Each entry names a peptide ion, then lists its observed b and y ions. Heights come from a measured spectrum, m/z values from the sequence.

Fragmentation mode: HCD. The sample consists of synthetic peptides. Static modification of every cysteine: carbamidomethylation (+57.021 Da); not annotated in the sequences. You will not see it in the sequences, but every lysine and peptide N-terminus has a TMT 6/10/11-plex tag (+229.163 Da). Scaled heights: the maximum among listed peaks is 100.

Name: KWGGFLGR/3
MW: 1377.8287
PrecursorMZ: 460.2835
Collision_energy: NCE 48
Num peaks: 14
175.119 100 y1
232.140 24 y2
294.218 12 b1(2+)
345.224 16 y3
387.257 9 b2(2+)
415.768 36 b3(2+)
444.279 59 b4(2+)
492.293 6 y4
517.813 7 b5(2+)
549.314 10 y5
587.428 4 b1
606.336 25 y6
792.415 17 y7
887.550 3 b4

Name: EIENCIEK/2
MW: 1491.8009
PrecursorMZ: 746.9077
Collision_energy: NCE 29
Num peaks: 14
359.213 100 b1
376.276 96 y1
472.297 57 b2
505.318 50 y2
601.339 67 b3
618.402 22 y3
715.382 38 b4
778.433 30 y4
875.413 35 b5
892.476 66 y5
988.497 28 b6
1021.519 59 y6
1117.540 71 b7
1134.603 69 y7

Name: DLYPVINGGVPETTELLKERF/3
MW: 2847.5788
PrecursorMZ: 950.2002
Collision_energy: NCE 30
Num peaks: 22
322.187 7 y2
345.197 13 b1
458.281 18 b2
517.832 7 y6(2+)
621.345 58 b3
683.401 12 y9(2+)
796.448 100 y11(2+)
808.488 5 y4
817.466 31 b5
903.004 7 y14(2+)
930.550 22 b6
960.025 17 y15(2+)
1016.567 12 y16(2+)
1044.593 5 b7
1114.628 48 y18(2+)
1158.636 15 b9
1196.160 8 y19(2+)
1199.685 5 b18(2+)
1252.702 6 y20(2+)
1257.704 25 b10
1264.207 6 b19(2+)
1591.889 34 y11

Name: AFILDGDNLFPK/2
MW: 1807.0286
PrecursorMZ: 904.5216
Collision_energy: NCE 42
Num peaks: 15
301.207 60 b1
376.276 23 y1
448.276 75 b2
473.328 100 y2
561.360 39 b3
620.397 11 y3
674.444 11 b4
733.481 1 y4
789.471 21 b5
846.492 2 b6
847.524 3 y5
961.519 13 b7
1019.572 2 y7
1075.562 12 b8
1188.646 3 b9

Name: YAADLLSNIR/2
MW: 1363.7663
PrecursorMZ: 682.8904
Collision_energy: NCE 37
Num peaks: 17
175.119 49 y1
288.203 8 y2
393.234 40 b1
402.246 5 y3
464.271 21 b2
489.278 8 y4
535.308 12 b3
602.362 5 y5
650.335 100 b4
715.446 94 y6
763.419 66 b5
830.473 12 y7
876.503 23 b6
901.510 20 y8
963.535 16 b7
972.547 50 y9
1077.578 20 b8